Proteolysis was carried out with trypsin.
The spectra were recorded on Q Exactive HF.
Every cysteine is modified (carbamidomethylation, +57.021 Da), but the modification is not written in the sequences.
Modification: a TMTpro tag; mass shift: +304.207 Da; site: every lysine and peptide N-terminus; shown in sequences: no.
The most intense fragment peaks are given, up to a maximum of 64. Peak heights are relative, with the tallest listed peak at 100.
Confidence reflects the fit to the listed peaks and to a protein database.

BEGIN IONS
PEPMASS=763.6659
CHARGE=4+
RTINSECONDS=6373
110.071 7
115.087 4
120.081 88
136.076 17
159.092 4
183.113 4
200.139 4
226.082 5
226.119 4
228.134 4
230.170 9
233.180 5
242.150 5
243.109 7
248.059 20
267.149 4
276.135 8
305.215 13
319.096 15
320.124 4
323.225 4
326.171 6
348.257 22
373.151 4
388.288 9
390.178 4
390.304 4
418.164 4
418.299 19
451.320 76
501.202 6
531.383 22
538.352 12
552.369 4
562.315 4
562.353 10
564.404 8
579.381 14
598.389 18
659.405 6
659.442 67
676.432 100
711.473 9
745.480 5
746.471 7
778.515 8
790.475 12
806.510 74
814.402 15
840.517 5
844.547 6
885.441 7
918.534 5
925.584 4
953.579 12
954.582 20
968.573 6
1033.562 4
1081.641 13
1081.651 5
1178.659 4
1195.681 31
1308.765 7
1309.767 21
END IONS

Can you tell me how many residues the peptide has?
Length: 21 residues.

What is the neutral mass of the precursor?
First m/z − 1.00728, then × 4: 3050.634 Da.

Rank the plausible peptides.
{"LLQFFQNIIYTEGFDGANPQK": "confident"}

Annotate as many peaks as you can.
y1 (451.320), y2 (579.381), y3 (676.432), y4 (790.475), y6 (918.534), y7 (1033.562), b1 (418.299), b2 (531.383), b3 (659.442), b4 (806.510), b5 (953.579), b6 (1081.641), b7 (1195.681), b8 (1308.765), y2-17 (562.353), y3-17 (659.405), b7-17 (1178.659), a1 (390.304), a4 (778.515), a5 (925.584), internal NI-28 (200.139), internal PQ (226.119), internal NI (228.134), internal LQ (242.150), internal QN (243.109), internal QF (276.135), internal GFD (320.124), internal FQN (390.178), imm(F) (120.081), imm(Y) (136.076), cleaved tag (305.215)

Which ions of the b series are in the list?
b1, b2, b3, b4, b5, b6, b7 and b8.

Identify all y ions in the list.
y1, y2, y3, y4, y6 and y7.